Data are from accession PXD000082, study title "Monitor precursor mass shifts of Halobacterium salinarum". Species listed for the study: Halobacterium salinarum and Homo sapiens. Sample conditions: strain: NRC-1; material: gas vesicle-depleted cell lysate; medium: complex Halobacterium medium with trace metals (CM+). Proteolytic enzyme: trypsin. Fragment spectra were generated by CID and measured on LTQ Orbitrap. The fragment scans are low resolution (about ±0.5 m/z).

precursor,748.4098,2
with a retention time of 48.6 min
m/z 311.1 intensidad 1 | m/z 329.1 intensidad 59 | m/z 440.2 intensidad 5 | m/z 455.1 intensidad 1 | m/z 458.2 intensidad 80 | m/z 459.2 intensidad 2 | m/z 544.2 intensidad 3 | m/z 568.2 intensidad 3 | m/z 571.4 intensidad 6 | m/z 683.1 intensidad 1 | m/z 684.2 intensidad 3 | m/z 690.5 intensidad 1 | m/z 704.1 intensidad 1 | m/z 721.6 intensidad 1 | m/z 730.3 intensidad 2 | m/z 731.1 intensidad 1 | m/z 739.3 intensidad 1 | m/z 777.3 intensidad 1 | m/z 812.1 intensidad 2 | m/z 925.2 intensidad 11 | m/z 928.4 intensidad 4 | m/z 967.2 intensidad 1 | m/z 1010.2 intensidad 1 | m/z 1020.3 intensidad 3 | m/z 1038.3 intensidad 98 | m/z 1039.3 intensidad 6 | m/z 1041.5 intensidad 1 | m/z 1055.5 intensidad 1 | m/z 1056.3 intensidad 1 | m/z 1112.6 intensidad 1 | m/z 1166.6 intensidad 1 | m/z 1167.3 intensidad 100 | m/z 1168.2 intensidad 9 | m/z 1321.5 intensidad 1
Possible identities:
1. GALAAALDELIEPGR	0.99
Calculated mass: 1494.8042 Da; Mass error: +0.6 ppm; Matched intensity: 93%; Bonds covered: 5 of 14; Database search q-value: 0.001; From protein: Tyrosine--tRNA ligase (tyrS, Q9HN62); Position in protein: 304-318; Protein's organism: Halobacterium salinarum; Measured neutral mass: 1494.805 Da
Explained peaks: y3 = 329.1 | y4-H2O = 440.2 | y4 = 458.2 | y4 M+1 = 459.2 | b7 = 568.2 | y5 = 571.4 | b10 = 925.2 | y8 = 928.4 | b11-H2O = 1020.3 | b11 = 1038.3 | b11 M+1 = 1039.3 | b12 = 1167.3 | b12 M+1 = 1168.2 | b14 = 1321.5